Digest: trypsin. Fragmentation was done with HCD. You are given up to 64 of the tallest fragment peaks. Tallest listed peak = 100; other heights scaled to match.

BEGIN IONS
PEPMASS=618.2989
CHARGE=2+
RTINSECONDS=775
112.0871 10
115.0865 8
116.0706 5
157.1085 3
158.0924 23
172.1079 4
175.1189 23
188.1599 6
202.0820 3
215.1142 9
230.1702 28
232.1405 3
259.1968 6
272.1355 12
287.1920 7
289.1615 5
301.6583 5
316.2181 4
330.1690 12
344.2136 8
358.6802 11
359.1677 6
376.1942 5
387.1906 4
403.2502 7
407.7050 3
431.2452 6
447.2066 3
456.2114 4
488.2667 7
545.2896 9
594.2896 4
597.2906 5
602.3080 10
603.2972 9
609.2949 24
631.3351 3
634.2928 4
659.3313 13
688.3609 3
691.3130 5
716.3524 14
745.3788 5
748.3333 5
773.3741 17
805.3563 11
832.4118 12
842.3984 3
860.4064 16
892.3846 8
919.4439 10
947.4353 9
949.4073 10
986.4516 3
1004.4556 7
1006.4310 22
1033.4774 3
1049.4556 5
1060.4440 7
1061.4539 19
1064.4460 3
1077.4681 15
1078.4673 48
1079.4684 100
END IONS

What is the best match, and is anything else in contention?
1. (+229.16)-GGSGGGGGGSSGGR	99%

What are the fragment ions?
y1+ at 175.1189; y2+ at 232.1405; y3+ at 289.1615; y4+ at 376.1942; y8+ at 634.2928; y9+ at 691.3130; y10+ at 748.3333; y11+ at 805.3563; y12+ at 892.3846; y13+ at 949.4073; b1+ at 287.1920; b2+ at 344.2136; b3+ at 431.2452; b4+ at 488.2667; b5+ at 545.2896; b6+ at 602.3080; b7+ at 659.3313; b8+ at 716.3524; b9+ at 773.3741; b10+ at 860.4064; b11+ at 947.4353; b12+ at 1004.4556; y1-H2O+ at 157.1085; y1-NH3+ at 158.0924; y2-NH3+ at 215.1142; y3-NH3+ at 272.1355; y4-NH3+ at 359.1677; b10-H2O+ at 842.3984; b12-H2O+ at 986.4516; a1+ at 259.1968; a2+ at 316.2181; a3+ at 403.2502; a7+ at 631.3351; a8+ at 688.3609; a9+ at 745.3788; a10+ at 832.4118; a11+ at 919.4439; p-H2O++ at 609.2949; GSG internal at 202.0820; R-NH3 immonium at 112.0871; cleaved tag at 230.1702

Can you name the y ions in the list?
y1, y2, y3, y4, y8, y9, y10, y11, y12 and y13.

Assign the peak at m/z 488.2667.
You are looking at b4+ at m/z 488.2667, which corresponds to the first 4 residues (GGSG), charge 1+.